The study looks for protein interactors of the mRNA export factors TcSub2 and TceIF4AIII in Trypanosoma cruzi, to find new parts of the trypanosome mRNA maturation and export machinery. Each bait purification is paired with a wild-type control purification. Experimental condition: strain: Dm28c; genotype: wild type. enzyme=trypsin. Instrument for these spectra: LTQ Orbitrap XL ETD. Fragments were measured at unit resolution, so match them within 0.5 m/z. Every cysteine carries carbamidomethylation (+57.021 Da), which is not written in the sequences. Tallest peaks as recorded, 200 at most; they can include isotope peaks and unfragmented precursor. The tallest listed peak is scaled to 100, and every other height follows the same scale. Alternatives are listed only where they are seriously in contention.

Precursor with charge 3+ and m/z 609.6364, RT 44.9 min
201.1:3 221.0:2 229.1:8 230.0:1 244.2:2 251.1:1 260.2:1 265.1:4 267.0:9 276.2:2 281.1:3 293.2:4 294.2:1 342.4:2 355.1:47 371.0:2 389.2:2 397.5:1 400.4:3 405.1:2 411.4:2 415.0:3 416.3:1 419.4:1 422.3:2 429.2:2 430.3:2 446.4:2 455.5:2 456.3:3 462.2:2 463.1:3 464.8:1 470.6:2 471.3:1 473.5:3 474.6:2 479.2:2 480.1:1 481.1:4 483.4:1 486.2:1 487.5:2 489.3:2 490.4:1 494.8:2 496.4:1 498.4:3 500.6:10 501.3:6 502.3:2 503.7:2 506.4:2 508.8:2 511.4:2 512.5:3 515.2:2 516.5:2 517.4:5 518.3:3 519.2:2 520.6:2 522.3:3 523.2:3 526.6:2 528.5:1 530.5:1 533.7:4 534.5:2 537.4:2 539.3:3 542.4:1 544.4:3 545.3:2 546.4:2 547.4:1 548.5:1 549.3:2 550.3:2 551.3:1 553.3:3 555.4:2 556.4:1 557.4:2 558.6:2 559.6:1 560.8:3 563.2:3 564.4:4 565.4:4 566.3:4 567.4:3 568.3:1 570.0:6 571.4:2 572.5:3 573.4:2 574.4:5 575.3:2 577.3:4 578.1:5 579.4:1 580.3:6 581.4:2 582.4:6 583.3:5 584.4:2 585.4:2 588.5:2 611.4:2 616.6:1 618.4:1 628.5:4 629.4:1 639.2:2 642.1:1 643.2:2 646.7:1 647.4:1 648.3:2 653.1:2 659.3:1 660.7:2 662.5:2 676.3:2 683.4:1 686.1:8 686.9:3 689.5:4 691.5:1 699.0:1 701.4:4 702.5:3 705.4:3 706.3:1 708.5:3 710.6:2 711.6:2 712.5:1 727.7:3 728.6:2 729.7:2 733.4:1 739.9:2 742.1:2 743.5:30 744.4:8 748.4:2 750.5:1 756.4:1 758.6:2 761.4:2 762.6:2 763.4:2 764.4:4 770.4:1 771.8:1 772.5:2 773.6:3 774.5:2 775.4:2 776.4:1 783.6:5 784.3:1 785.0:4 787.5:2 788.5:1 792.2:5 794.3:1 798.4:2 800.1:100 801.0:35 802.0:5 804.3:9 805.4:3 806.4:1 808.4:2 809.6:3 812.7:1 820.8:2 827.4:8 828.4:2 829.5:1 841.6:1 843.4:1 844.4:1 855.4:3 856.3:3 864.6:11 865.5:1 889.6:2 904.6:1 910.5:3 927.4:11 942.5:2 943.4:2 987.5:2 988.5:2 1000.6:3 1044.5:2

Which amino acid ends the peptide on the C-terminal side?
Lysine, symbol K.

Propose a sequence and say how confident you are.
VEIDDRVPVDANMEPK - near certain

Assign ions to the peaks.
b2 (229.1), y9++ (500.6), y12++ (686.1), y13++ (743.5), y14++ (800.1), y7 (804.3), y7 M+1 (805.4), b7 (827.4), b7 M+1 (828.4), y15++ (864.6)

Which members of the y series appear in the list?
y7, y9, y12, y13, y14 and y15.

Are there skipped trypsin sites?
1, located after R6.

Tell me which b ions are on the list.
b2 and b7.

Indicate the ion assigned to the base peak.
The peak at m/z 800.1 comes from y14++, that is, the last 14 residues (IDDRVPVDANMEPK), charge 2+.